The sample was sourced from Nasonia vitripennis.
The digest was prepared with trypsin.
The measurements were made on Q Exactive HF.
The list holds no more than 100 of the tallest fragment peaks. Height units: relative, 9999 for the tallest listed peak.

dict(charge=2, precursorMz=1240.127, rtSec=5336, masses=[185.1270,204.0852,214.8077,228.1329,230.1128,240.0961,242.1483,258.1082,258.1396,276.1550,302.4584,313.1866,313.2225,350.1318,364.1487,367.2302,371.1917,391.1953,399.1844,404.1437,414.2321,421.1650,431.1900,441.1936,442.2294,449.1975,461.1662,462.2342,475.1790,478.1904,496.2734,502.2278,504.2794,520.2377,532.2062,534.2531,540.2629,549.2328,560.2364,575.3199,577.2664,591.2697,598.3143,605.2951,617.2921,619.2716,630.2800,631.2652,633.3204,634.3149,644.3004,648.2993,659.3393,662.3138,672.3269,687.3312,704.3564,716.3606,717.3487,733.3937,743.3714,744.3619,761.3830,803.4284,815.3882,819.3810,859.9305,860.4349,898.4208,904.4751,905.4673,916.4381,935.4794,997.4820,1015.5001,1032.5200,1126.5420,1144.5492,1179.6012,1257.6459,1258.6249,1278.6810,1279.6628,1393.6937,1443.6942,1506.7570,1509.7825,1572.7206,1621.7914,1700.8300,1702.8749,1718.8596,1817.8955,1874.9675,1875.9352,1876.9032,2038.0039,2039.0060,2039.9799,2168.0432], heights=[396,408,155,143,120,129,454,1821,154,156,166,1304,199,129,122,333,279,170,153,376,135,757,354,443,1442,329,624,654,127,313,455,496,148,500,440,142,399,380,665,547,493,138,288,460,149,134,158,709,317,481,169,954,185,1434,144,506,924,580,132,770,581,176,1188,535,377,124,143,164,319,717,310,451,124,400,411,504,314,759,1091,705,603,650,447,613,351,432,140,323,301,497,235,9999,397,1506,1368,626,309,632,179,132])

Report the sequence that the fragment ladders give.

The precursor m/z of 1240.127 at charge 2+ translates to a neutral mass of 2478.239 Da.

y series, read from the C-terminus, starting from water plus a proton (19.018):
y2 276.1550: +257.1372 = a gap that may be E + K, or R + T (this step gives no order)
y3 462.2342: +186.0792 = W
y4 575.3199: +113.0857 = L/I
y5 704.3564: +129.0365 = E
y6 803.4284: +99.0720 = V
y7 904.4751: +101.0467 = T
y8 1032.5200: +128.0449 = Q
y9 1179.6012: +147.0812 = F
y10 1278.6810: +99.0798 = V
y11 1393.6937: +115.0127 = D
y13 1621.7914: +228.0977 = a gap that may be D + L/I, or E + V, or M + P, or N + N (this step gives no order)
y14 1718.8596: +97.0682 = P
y? 1874.9675: +156.1079 = a gap that may be R, or G + V (this step gives no order)
Delta mass, final y ion to intact peptide (MH+): 604.28 = residues not identified by this step

b series, N-terminal end first, starting from the mass of a proton (1.007):
b2 185.1270: +184.1197 = a gap that may be A + L/I (this step gives no order)
b3 313.1866: +128.0596 = Q
b4 442.2294: +129.0428 = E
b5 605.2951: +163.0657 = Y
b6 662.3138: +57.0187 = G
b7 761.3830: +99.0692 = V

These singly charged ions give only part of the sequence: <gap 184.1197>QEYGVP<gap 228.0977>DVFQTVELW<gap 257.1372>. Read L as L or I.

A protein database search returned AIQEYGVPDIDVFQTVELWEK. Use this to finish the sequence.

184.1197 Da is AI, whose residues add up to 184.121.
228.0977 Da is DI, whose residues add up to 228.111.
257.1372 Da is EK, whose residues add up to 257.138.
Peptide mass: 2478.232 Da (calculated).

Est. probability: 99%
Assigned peaks: y_2 at 276.1550 | y_3 at 462.2342 | y_4 at 575.3199 | y_5 at 704.3564 | y_6 at 803.4284 | y_7 at 904.4751 | y_8 at 1032.5200 | y_9 at 1179.6012 | y_10 at 1278.6810 | y_11 at 1393.6937 | y_12 at 1506.7570 | y_13 at 1621.7914 | y_14 at 1718.8596 | y_14++ at 859.9305 | y_16 at 1874.9675 | y_17 at 2038.0039 | b_2 at 185.1270 | b_3 at 313.1866 | b_4 at 442.2294 | b_5 at 605.2951 | b_6 at 662.3138 | b_7 at 761.3830 | y_5-NH3 at 687.3312 | y_8-NH3 at 1015.5001 | y_14-H2O at 1700.8300 | b_6-H2O at 644.3004 | b_7-H2O at 743.3714 | b_7-NH3 at 744.3619 | a_4 at 414.2321 | a_6 at 634.3149 | QT internal at 230.1128 | QE-H2O internal at 240.0961 | IQ internal at 242.1483 | QE internal at 258.1082 | EYG internal at 350.1318 | IQE internal at 371.1917 | PDID internal at 441.1936 | QEYG internal at 478.1904 | IQEY internal at 534.2531 | PDIDV internal at 540.2629 | y_14++ isotope at 860.4349 | y_17 isotope at 2039.0060